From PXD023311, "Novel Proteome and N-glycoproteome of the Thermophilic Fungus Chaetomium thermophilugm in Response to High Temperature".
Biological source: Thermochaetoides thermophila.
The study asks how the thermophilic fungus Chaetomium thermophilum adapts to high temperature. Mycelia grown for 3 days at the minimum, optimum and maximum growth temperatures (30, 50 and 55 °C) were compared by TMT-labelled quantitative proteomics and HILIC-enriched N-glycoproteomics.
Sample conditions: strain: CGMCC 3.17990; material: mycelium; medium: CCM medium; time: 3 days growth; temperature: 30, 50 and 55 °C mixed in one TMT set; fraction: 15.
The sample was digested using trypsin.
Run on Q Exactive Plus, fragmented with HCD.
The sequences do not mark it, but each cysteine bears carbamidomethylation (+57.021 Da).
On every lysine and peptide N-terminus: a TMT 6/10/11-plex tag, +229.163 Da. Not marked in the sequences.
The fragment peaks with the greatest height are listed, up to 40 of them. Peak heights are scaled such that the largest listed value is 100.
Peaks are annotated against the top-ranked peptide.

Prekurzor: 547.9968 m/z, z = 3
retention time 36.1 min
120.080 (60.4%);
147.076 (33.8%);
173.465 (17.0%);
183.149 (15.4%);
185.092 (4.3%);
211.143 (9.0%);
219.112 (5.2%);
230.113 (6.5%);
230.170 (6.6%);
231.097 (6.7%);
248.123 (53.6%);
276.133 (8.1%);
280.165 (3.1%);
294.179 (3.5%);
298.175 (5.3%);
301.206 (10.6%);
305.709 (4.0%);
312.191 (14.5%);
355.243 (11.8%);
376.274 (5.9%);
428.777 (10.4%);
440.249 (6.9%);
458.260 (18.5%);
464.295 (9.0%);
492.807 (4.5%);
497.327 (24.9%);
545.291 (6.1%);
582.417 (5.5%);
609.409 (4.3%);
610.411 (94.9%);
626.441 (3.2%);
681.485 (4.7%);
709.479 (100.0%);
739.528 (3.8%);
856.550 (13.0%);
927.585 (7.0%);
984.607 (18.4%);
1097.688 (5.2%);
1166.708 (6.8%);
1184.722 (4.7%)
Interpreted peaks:
y1 +Q: 147.076
y2 +T: 248.123
y4 +PI: 458.260
y5 +S: 545.291
b1 +A: 301.206
b3 +PV: 497.327
b4 +L: 610.411
b5 +V: 709.479
b6 +F: 856.550
b7 +A: 927.585
b8 +G: 984.607
b9 +L: 1097.688
b10 +S: 1184.722
y2-H2O: 230.113
y2-NH3: 231.097
y4-H2O: 440.249
b10-H2O: 1166.708
a4: 582.417
a5: 681.485
int PI-CO: 183.149
int SP: 185.092
int PI: 211.143
int FA: 219.112
int FAG: 276.133
int LSP-H2O: 280.165
int PIT-H2O: 294.179
int LSP: 298.175
int PIT: 312.191
F immonium: 120.080
whole tag: 230.170
Possible sequences:
* APVLVFAGLSPITQ	high
Mods: only the fixed ones
Molecular formula: C75[13C]4H129N16[15N]O20
Bond coverage: 11 of 13
Protein match: Putative thiamin pyrophosphate binding protein (CTHT_0021400, G0S3I7)
Termini: one end was not made by the enzyme
Order taken from the database: P2-V3, P11-I12